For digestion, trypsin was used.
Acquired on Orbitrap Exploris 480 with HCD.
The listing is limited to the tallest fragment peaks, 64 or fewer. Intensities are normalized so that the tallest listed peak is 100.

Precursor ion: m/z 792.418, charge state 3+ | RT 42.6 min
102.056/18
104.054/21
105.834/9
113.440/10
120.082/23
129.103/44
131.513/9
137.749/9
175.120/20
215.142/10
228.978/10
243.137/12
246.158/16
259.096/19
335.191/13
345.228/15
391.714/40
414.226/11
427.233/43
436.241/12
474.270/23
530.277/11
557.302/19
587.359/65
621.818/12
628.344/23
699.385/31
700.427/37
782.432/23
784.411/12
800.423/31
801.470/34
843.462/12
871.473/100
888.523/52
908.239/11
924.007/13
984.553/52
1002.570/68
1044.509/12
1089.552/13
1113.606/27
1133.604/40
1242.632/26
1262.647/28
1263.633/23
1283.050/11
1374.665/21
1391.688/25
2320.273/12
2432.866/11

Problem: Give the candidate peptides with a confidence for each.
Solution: ARTAEVATAIEEMNSTILEVAR
Assignment confidence: very strong

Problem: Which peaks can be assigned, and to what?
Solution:
175.120: y_1 +R
246.158: y_2 +A
345.228: y_3 +V
474.270: y_4 +E
587.359: y_5 +L
700.427: y_6 +I
888.523: y_8 +ST
1002.570: y_9 +N
1133.604: y_10 +M
1262.647: y_11 +E
1391.688: y_12 +E
924.007: y_17^2
628.344: b_6
699.385: b_7 +A
800.423: b_8 +T
871.473: b_9 +A
436.241: b_9^2
984.553: b_10 +I
1113.606: b_11 +E
557.302: b_11^2
1242.632: b_12 +E
621.818: b_12^2
1374.665: y_12-NH3
782.432: b_8-H2O
391.714: b_8-H2O^2
427.233: b_9-H2O^2
215.142: TI internal
243.137: IE internal
259.096: EE internal
102.056: immonium E
104.054: immonium M

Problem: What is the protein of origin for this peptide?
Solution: Chemotaxis protein (C3Y92_16490, A0A4P6HNC6, Solidesulfovibrio carbinolicus), residues 265 to 286.

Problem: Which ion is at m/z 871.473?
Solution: You are looking at b_9 at m/z 871.473, which corresponds to the first 9 residues (ARTAEVATA), charge 1+.